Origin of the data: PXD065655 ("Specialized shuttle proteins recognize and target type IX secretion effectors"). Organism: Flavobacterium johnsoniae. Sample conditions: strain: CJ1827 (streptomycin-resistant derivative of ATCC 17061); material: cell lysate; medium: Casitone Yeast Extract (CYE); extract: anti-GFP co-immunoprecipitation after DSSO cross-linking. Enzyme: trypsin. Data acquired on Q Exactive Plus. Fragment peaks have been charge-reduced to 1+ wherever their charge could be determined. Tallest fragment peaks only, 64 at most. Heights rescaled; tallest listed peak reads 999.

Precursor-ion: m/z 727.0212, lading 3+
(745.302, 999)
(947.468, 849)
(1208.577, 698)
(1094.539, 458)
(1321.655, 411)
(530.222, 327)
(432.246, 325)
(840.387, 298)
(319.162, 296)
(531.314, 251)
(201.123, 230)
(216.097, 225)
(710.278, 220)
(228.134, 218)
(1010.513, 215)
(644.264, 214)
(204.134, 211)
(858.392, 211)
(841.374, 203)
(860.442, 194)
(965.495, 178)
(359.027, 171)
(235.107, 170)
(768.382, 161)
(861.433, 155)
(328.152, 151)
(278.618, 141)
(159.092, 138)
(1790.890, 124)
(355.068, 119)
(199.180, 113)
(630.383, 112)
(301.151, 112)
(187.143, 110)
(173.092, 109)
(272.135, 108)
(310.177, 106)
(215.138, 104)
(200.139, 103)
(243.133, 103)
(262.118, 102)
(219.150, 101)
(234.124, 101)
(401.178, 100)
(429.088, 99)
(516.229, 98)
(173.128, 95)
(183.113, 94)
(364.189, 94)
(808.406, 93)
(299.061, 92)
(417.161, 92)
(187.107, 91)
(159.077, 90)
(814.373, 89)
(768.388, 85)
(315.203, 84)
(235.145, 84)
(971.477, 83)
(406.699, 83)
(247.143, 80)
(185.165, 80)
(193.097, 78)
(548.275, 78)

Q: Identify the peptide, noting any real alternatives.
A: [+57.0215]-TGANENTIINFSDDVVIDGK (very likely)

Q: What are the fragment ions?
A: 204.13 y2+ +GK | 319.16 y3+ +D | 432.25 y4+ +I | 531.31 y5+ +V | 630.38 y6+ +V | 860.44 y8+ +DD | 947.47 y9+ +S | 1094.54 y10+ +F | 1208.58 y11+ +N | 1321.66 y12+ +I | 159.08 b1+ +[+57.0215]-T | 216.10 b2+ +G | 401.18 b4+ +AN | 530.22 b5+ +E | 644.26 b6+ +N | 745.30 b7+ +T | 858.39 b8+ +I | 971.48 b9+ +I | 187.11 y2-NH3+ | 301.15 y3-H2O+ | 840.39 b8-H2O+ | 841.37 b8-NH3+ | 187.14 int. TI-CO | 200.14 int. IN-CO | 215.14 int. TI | 228.13 int. IN | 234.12 int. NF-CO | 235.11 int. FS | 262.12 int. NF | 417.16 int. SDDV

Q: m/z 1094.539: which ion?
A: The m/z 1094.539 peak is y10+, meaning the last 10 residues (FSDDVVIDGK), charge 1+.

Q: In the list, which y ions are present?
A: y2, y3, y4, y5, y6, y8, y9, y10, y11 and y12.